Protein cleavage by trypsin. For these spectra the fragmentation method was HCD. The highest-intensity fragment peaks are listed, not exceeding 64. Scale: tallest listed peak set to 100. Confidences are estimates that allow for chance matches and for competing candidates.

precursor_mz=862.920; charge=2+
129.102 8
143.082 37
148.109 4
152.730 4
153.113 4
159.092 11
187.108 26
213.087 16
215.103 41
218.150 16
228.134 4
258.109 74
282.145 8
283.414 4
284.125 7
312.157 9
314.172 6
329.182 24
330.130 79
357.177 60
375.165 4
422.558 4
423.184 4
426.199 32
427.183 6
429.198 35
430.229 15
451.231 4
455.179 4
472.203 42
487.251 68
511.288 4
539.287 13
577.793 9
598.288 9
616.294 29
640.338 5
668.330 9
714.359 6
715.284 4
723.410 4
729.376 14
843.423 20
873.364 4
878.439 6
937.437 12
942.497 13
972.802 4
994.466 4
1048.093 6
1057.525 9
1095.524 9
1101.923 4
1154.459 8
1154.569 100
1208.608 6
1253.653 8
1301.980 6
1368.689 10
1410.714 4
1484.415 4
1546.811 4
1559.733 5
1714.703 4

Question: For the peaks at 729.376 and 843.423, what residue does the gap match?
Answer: Subtraction gives 114.047, which matches the residue mass of asparagine (N) (114.043).

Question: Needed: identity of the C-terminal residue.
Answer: Lysine, K.

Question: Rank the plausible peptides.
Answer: [Carbamyl]-VDVDVPDVNIEGPDAK (prob. 99%)

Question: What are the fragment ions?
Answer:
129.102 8 y1-H2O
143.082 37 b1
148.109 4 none
152.730 4 none
153.113 4 none
159.092 11 none
187.108 26 DV-CO internal
213.087 16 PD internal
215.103 41 DV internal
218.150 16 y2
228.134 4 NI internal
258.109 74 b2
282.145 8 none
283.414 4 none
284.125 7 EGP internal
312.157 9 DVP internal
314.172 6 VDV internal
329.182 24 a3
330.130 79 DVD internal
357.177 60 b3
375.165 4 none
422.558 4 none
423.184 4 none
426.199 32 PDVN internal
427.183 6 DVPD internal
429.198 35 DVDV internal
430.229 15 y4
451.231 4 none
455.179 4 none
472.203 42 b4
487.251 68 y5
511.288 4 none
539.287 13 PDVNI internal
577.793 9 y11²⁺
598.288 9 y6-H2O
616.294 29 y6
640.338 5 none
668.330 9 b6
714.359 6 none
715.284 4 none
723.410 4 none
729.376 14 y7
843.423 20 y8
873.364 4 none
878.439 6 none
937.437 12 none
942.497 13 y9
972.802 4 none
994.466 4 none
1048.093 6 none
1057.525 9 y10
1095.524 9 none
1101.923 4 none
1154.459 8 none
1154.569 100 y11
1208.608 6 none
1253.653 8 y12
1301.980 6 none
1368.689 10 none
1410.714 4 none
1484.415 4 none
1546.811 4 none
1559.733 5 none
1714.703 4 none

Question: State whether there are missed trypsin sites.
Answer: Count: 0.

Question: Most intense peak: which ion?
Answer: What appears at m/z 1154.569 is y11, namely the last 11 residues (PDVNIEGPDAK), charge 1+.

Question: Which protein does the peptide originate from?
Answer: Neuroblast differentiation-associated protein AHNAK (AHNAK, Q09666), residues 3186 to 3201.

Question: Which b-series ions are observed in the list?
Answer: b1, b2, b3, b4 and b6.